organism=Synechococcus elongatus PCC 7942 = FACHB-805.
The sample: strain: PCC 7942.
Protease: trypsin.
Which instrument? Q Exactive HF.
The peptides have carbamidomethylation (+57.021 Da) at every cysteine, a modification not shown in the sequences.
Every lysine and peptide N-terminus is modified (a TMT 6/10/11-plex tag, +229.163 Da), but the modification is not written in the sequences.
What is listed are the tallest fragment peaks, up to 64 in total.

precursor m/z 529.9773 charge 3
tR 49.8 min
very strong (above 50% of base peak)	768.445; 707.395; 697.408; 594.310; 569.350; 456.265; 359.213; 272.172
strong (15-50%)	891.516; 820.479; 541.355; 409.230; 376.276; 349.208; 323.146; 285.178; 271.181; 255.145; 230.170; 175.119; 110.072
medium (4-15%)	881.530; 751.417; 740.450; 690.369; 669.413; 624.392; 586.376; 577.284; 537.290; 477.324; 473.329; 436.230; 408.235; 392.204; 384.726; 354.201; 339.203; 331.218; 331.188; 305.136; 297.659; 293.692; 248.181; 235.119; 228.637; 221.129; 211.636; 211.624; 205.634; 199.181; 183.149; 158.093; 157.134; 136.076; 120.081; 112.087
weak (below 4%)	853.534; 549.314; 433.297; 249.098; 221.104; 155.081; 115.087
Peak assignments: y1 at 175.119, y2 at 272.172, y3 at 409.230, y4 at 537.290, y5 at 594.310, y5++ at 297.659, y6 at 707.395, y6++ at 354.201, y7 at 820.479, y8 at 891.516, b1 at 359.213, b2 at 456.265, b3 at 569.350, b4 at 697.408, b5 at 768.445, b6 at 881.530, y1-NH3 at 158.093, y2-NH3 at 255.145, y3-NH3 at 392.204, y5-NH3 at 577.284, y6-NH3 at 690.369, b5-NH3 at 751.417, a1 at 331.218, a3 at 541.355, a4 at 669.413, a5 at 740.450, a6 at 853.534, int(HP) at 235.119, int(GQH) at 323.146, int(PLQ) at 339.203, int(LGQH) at 436.230, imm H at 110.072, imm R-NH3 at 112.087, whole tag at 230.170
Sequences that fit:
- EPLQALLGQHPR [99%]
Explained intensity: 80%; Bond coverage: 11 of 11; Organism: Synechococcus elongatus; Order not shown by the fragments: none